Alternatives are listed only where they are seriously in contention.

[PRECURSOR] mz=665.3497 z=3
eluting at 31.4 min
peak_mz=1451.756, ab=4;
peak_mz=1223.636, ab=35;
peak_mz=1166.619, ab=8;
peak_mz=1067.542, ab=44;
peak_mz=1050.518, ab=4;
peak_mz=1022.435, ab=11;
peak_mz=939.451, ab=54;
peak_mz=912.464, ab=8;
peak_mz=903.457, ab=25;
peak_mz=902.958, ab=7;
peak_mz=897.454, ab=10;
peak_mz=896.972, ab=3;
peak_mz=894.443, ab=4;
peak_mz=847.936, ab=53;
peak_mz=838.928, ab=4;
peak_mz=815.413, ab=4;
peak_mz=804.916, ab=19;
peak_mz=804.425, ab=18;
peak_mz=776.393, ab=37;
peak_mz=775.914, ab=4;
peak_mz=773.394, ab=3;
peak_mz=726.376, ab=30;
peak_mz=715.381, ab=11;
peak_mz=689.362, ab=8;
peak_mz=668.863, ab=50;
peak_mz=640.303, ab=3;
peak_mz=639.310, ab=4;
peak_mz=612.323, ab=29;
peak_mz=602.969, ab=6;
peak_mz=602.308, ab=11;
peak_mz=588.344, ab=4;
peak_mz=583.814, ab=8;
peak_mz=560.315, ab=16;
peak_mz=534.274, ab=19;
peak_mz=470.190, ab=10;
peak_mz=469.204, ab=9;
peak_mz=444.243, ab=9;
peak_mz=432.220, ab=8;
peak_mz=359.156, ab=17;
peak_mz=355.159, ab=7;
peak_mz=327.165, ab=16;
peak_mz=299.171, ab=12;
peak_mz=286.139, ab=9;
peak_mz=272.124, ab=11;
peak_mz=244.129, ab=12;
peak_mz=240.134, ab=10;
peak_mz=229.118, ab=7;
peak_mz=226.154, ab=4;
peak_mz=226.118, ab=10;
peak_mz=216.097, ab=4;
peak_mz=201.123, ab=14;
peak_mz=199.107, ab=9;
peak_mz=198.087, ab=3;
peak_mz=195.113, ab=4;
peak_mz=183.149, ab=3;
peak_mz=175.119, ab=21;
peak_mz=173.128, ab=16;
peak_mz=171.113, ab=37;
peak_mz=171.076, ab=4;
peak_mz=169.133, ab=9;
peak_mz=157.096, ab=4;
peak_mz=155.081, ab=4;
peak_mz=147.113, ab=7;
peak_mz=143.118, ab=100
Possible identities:
  GLQSGVDIGVKYSEKQER picked at isotope +1 (confidence 0.90)
Monoisotopic mass: 1992.0276 Da
Intensity explained: 77%
Bond coverage: 15 of 17
Protein: Calponin-2 (CNN2, Q99439)
Species: Homo sapiens
Neutral mass: 1993.027 Da (M+1 peak)
Order taken from the database: G1-L2, Q16-E17
Labelled peaks: 143.118 = a2 | 157.096 = int. GV | 171.113 = b2 | 175.119 = y1 | 198.087 = int. QS-H2O | 201.123 = int. DI-CO | 216.097 = int. QS | 226.118 = int. SGV-H2O | 229.118 = int. DI | 244.129 = int. SGV | 272.124 = int. GVD | 286.139 = int. DIG | 299.171 = b3 | 359.156 = int. SGVD | 432.220 = y3 | 534.274 = y8^2 | 560.315 = y4 | 583.814 = y9^2 | 612.323 = y10^2 | 639.310 = b7-H2O | 640.303 = b7-NH3 | 668.863 = y11^2 | 689.362 = y5 | 726.376 = y12^2 | 775.914 = y13^2 | 776.393 = y6 | 804.425 = y14^2 | 838.928 = y15-H2O^2 | 847.936 = y15^2 | 902.958 = y16-H2O^2 | 903.457 = y16-NH3^2 | 939.451 = y7 | 1050.518 = y8-NH3 | 1067.542 = y8 | 1166.619 = y9 | 1223.636 = y10 | 1451.756 = y12

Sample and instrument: Derived from Homo sapiens. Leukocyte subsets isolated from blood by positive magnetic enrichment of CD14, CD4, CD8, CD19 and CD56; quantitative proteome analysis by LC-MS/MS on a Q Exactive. Recorded for this sample: clinical group: rheumatoid arthritis; material: CD14+ monocytes; method: LC-MS/MS Q Exactive. Digested with trypsin. Fragmentation mode: HCD.